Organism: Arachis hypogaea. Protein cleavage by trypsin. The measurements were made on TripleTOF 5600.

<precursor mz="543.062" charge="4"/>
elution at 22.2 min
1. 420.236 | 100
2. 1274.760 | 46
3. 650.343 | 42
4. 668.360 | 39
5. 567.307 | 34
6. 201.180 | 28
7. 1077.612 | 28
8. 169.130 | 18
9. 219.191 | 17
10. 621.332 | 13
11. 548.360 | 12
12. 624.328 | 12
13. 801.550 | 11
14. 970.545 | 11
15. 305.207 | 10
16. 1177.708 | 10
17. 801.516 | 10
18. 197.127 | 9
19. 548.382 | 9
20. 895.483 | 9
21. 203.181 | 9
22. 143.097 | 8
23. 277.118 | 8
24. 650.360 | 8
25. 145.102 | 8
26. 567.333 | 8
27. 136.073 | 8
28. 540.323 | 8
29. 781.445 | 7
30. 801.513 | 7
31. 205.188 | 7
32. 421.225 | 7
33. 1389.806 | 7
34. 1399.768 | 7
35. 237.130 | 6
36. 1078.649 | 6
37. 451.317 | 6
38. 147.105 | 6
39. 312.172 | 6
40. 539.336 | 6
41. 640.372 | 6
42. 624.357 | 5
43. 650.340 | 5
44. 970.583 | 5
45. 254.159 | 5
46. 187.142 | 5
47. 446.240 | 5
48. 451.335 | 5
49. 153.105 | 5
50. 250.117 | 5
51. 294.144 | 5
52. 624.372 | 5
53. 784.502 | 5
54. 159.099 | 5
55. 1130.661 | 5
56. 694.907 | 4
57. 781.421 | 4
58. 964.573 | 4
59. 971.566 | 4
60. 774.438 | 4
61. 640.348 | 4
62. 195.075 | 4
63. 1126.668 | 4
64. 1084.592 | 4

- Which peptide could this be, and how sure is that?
  [iTRAQ8plex]-DFTLNPVNYPRPK[iTRAQ8plex] (99%)

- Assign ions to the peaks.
  y1 +K[iTRAQ8plex]	451.317
y2 +P	548.360
y4 +PR	801.516
y5 +Y	964.573
y6 +N	1078.649
y7 +V	1177.708
y8 +P	1274.760
y9++ +N	694.907
b1 +[iTRAQ8plex]-D	420.236
b2 +F	567.307
b3 +T	668.360
b4 +L	781.445
b5 +N	895.483
y4-NH3	784.502
b3-H2O	650.343
a3	640.372
internal PV	197.127
internal PR	254.159
Y immonium	136.073

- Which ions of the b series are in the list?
  b1, b2, b3, b4 and b5.